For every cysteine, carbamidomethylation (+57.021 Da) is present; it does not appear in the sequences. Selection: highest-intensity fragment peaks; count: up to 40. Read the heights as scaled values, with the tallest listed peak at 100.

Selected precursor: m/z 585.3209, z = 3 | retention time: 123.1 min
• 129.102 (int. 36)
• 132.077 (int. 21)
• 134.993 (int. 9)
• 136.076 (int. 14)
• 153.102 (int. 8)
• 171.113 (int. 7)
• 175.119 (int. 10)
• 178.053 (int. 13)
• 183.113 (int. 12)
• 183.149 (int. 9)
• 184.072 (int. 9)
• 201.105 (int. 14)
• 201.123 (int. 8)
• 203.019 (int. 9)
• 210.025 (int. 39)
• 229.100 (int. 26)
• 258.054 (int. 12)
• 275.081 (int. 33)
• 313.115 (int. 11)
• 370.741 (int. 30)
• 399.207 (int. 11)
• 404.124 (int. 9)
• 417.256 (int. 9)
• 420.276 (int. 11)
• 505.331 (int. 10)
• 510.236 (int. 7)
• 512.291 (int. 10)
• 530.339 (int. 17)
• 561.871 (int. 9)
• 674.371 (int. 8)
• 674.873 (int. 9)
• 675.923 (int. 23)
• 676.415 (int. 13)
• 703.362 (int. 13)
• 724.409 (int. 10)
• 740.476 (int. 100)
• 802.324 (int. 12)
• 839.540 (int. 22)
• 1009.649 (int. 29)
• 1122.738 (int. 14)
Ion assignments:
- internal IG, 171.11
- y(1), 175.12
- internal PM-CO, 201.11
- internal PM, 229.10
- b(2)-NH3, 258.05
- b(2), 275.08
- y(7)²⁺, 370.74
- internal PMIG, 399.21
- b(3), 404.12
- y(4), 417.26
- y(8)²⁺, 420.28
- y(10)²⁺, 505.33
- internal PMIGL, 512.29
- y(5), 530.34
- y(11)²⁺, 561.87
- y(13)²⁺, 675.92
- y(7), 740.48
- b(7), 802.32
- y(8), 839.54
- y(10), 1009.65
- y(11), 1122.74
ID: NCEPMIGLVPILKGGR
Conf.: secure
Mods: only the fixed ones
Formula: C76H132N22O21S2
Calculated monoisotopic mass: 1752.9379 Da
Share of listed intensity explained: 62%
From protein: Small ribosomal subunit protein uS7m (MRPS7, Q9Y2R9)
Protein positions: 151-166
Residues the ladder does not order: N1-C2, P4-M5, P10-I11, K13-G15

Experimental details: Organisms in this study: Homo sapiens and Mus musculus. Proteins were cut into peptides with trypsin. Instrument used: Q Exactive.